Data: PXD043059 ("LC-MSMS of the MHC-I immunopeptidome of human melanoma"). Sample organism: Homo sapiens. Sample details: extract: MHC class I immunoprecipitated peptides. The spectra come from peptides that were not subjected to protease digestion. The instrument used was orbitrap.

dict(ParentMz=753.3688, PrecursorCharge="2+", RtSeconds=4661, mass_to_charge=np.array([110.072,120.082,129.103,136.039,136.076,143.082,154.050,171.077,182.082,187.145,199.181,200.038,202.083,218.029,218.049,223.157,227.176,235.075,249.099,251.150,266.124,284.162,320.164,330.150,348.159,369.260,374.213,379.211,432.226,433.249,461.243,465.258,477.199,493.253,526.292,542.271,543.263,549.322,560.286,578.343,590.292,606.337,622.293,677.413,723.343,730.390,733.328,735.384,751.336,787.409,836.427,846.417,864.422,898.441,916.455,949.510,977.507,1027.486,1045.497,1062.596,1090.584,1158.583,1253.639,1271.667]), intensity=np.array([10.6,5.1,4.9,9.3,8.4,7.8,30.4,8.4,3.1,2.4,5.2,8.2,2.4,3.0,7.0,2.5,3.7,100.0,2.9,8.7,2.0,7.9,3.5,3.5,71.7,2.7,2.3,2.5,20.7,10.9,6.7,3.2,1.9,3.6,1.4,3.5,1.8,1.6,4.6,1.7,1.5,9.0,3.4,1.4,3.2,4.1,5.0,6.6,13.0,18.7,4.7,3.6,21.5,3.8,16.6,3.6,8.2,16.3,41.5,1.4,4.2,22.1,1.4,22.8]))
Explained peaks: 182.08: y1 +Y, 432.23: y3 +HL, 560.29: y4 +Q, 730.39: y6 +GL, 787.41: y7 +G, 916.46: y8 +E, 1045.50: y9 +E, 1158.58: y10 +I, 1271.67: y11 +L, 235.08: b2 +SM(ox), 348.16: b3 +L, 461.24: b4 +I, 590.29: b5 +E, 542.27: y4-H2O, 543.26: y4-NH3, 898.44: y8-H2O, 1027.49: y9-H2O, 171.08: b2-CH4SO, 284.16: b3-CH4SO, 330.15: b3-H2O, 526.29: b5-CH4SO, 320.16: a3, 433.25: a4, 199.18: int LI-CO, 223.16: int HL-CO, 227.18: int LI, 251.15: int HL, 266.12: int QH, 374.21: int M(ox)LI, 379.21: int LQH, 110.07: immonium H, 136.08: immonium Y
Candidate sequences:
1. SM(ox)LIEEGGLQHLY (confidence 0.99)
Precursor mass error: -0.1 ppm
Explained intensity: 70%
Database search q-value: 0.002
Protein match: Protein zyg-11 homolog B (ZYG11B, Q9C0D3)
Position in protein: 687-699
Organism: Homo sapiens
Measured neutral mass: 1504.723 Da
Stretches of unproven order: S1-M2, G8-L9, H11-L12